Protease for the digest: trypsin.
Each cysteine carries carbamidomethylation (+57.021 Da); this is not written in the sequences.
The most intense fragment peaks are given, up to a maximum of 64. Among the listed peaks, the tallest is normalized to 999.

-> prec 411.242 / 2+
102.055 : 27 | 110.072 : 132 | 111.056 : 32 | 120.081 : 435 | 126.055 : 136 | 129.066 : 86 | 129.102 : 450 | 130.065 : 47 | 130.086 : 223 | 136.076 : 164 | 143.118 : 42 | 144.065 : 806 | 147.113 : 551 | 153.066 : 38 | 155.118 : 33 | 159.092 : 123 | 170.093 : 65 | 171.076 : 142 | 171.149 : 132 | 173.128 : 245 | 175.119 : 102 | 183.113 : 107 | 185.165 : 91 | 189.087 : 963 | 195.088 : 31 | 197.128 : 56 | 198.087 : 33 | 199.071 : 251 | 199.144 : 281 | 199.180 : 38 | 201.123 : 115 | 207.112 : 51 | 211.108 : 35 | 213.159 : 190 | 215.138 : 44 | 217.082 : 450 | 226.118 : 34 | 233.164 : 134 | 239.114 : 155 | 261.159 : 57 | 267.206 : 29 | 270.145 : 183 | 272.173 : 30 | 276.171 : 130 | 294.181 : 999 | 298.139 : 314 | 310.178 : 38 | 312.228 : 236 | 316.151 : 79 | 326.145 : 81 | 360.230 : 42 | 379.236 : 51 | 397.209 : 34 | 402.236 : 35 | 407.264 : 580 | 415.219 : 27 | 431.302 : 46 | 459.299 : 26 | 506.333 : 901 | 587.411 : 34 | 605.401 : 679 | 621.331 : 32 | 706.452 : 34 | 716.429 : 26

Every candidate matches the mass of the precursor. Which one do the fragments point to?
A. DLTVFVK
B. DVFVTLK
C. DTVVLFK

C - DTVVLFK.

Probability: 99%
What each peak is: [(120.08, "imm(F)"), (129.10, "y1-H2O"), (130.09, "y1-NH3"), (147.11, "y1"), (171.15, "internal VV-CO"), (173.13, "internal TV-CO"), (183.11, "internal TV-H2O"), (185.17, "internal VL-CO"), (189.09, "a2"), (199.07, "b2-H2O"), (199.14, "internal VV"), (201.12, "internal TV"), (213.16, "internal VL"), (217.08, "b2"), (233.16, "internal LF-CO"), (261.16, "internal LF"), (276.17, "y2-H2O"), (294.18, "y2"), (298.14, "b3-H2O"), (312.23, "internal VVL"), (316.15, "b3"), (360.23, "internal VLF"), (397.21, "b4-H2O"), (402.24, "precursor-H2O(2+)"), (407.26, "y3"), (415.22, "b4"), (459.30, "internal VVLF"), (506.33, "y4"), (605.40, "y5"), (706.45, "y6")]